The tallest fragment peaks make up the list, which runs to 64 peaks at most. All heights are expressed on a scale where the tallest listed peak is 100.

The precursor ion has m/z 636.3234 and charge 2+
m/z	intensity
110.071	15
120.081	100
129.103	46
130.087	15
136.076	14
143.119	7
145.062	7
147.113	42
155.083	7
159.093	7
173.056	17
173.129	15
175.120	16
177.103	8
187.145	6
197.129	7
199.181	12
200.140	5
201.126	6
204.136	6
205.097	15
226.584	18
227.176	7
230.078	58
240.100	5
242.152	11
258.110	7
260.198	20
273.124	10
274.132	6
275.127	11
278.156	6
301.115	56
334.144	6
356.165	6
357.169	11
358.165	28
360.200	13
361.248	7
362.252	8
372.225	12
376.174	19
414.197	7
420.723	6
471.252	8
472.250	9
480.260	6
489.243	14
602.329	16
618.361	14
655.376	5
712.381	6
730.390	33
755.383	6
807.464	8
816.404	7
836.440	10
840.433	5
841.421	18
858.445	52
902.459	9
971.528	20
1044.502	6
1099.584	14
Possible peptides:
1. [Carbamyl]-EGAIQQLENAR - 0.90
Mods: carbamylation on the N-terminus; Elemental formula: C51H86N18O20; Calculated mass: 1270.6266 Da; Error: +4.5 ppm; Intensity explained: 39%; From protein: ATP synthase subunit b, chloroplastic (atpF, P56759); Protein positions: 72-82; Taxon: Arabidopsis thaliana; Precursor neutral mass: 1270.632 Da; Order not fixed by the main ion series: N9-A10
Peak annotations:
ion	m/z
y1	175.120
y3	360.200
y4	489.243
y5	602.329
y6	730.390
y7	858.445
y8	971.528
y10	1099.584
b1	173.056
b2	230.078
b3	301.115
b4	414.197
y6-18	712.381
y7-18	840.433
y7-17	841.421
y7-18(2+)	420.723
a1	145.062
a3	273.124
int(GAI)	242.152

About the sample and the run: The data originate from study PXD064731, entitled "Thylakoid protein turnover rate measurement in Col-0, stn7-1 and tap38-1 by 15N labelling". Sample organism: Arabidopsis thaliana. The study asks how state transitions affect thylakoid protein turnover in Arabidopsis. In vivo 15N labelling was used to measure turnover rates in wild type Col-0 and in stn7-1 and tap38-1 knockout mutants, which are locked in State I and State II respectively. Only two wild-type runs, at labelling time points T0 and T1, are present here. Sample conditions: strain: Col-0; genotype: wild type; treatment: 15N metabolic labelling. The proteins underwent trypsin digestion. Recorded with HCD fragmentation (instrument: Orbitrap Exploris 240).